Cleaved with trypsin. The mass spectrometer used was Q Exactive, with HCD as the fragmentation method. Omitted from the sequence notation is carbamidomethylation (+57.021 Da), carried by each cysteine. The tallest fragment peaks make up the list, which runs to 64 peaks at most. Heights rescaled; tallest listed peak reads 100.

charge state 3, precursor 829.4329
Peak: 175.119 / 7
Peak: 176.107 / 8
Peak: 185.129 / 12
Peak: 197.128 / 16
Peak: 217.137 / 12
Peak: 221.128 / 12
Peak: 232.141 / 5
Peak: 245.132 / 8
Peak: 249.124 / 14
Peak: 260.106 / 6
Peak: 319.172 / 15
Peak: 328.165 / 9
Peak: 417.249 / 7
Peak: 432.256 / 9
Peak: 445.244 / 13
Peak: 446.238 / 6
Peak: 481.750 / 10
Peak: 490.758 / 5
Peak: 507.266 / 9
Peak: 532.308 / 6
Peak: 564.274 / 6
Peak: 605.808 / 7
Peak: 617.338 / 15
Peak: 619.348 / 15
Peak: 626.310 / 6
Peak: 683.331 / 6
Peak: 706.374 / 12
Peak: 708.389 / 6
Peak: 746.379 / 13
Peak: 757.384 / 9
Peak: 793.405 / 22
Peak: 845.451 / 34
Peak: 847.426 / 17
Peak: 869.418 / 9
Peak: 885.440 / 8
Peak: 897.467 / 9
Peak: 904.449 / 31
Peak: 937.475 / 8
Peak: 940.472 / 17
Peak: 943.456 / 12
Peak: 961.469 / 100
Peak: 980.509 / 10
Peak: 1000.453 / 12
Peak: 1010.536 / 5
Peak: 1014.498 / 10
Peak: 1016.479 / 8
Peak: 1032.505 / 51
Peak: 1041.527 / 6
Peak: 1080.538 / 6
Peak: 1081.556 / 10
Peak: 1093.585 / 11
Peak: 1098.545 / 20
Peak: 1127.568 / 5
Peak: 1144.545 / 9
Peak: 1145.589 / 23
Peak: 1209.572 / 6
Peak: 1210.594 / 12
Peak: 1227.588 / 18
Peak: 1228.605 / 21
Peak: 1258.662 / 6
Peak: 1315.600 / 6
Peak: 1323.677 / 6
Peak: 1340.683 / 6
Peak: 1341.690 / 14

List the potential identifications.
FTPVPDSVINSALLAGGTENALSGR
How sure: high
Other candidates: none in contention

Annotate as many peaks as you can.
175.119 y1; 185.129 int AL; 197.128 int PV; 221.128 a2; 232.141 y2; 249.124 b2; 319.172 y3; 328.165 b3-18; 417.249 a4; 432.256 y4; 445.244 b4; 617.338 y6; 626.310 int PDSVIN; 746.379 y7; 757.384 y16-17^2; 847.426 y8; 904.449 y9; 943.456 y10-18; 961.469 y10; 1014.498 y11-18; 1032.505 y11; 1127.568 y12-18; 1145.589 y12; 1228.605 b12; 1258.662 y13; 1323.677 b13-18; 1341.690 b13

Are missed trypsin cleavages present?
No site was missed.

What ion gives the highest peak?
For m/z 961.469, the assignment is y10: the last 10 residues (GGTENALSGR), charge 1+.

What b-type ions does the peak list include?
b2, b4, b12 and b13.

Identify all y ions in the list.
y1, y2, y3, y4, y6, y7, y8, y9, y10, y11, y12 and y13.